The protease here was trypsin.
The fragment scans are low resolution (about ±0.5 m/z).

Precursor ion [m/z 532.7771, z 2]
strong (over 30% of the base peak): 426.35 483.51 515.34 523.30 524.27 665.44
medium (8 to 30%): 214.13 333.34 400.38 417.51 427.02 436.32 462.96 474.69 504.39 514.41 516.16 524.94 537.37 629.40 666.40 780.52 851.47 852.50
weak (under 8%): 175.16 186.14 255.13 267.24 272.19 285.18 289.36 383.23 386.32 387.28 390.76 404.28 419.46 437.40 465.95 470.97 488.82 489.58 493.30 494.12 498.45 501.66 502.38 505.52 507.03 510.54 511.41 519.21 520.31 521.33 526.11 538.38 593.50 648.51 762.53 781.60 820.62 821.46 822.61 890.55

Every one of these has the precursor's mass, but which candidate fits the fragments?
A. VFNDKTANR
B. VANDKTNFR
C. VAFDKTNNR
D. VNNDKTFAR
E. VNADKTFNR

The answer is E.

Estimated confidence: near certain
Peak annotations: 175.16 y1 | 289.36 y2 | 436.32 y3 | 537.37 y4 | 665.44 y5 | 333.34 y5^2 | 780.52 y6 | 390.76 y6^2 | 851.47 y7 | 426.35 y7^2 | 483.51 y8^2 | 214.13 b2 | 285.18 b3 | 400.38 b4 | 629.40 b6 | 890.55 b8 | 272.19 y2-NH3 | 520.31 y4-NH3 | 648.51 y5-NH3 | 762.53 y6-H2O | 417.51 y7-H2O^2 | 267.24 b3-H2O | 383.23 b4-NH3 | 186.14 a2 | 523.30 precursor-H2O^2 | 437.40 y3 M+1 | 521.33 y4-NH3 M+1 | 538.38 y4 M+1 | 666.40 y5 M+1 | 781.60 y6 M+1 | 852.50 y7 M+1